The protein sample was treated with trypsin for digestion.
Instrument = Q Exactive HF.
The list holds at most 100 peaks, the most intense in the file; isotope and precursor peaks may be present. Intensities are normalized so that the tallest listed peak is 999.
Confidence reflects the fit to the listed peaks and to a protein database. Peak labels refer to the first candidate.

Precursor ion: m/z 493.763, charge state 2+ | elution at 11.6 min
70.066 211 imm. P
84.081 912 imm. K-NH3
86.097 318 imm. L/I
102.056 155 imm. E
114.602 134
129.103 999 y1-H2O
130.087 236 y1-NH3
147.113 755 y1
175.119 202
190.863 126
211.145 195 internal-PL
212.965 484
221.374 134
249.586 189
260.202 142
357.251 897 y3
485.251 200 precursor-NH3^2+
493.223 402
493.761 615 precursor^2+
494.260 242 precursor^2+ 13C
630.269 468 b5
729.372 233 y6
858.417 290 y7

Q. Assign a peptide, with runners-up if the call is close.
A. KEEQDPLK (0.98)

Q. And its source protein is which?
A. Lipocalin 2 (LCN2, E1B6Z6), residues 80 to 87.

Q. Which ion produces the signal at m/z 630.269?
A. Peak at m/z 630.269, assigned b5: the first 5 residues (KEEQD), charge 1+.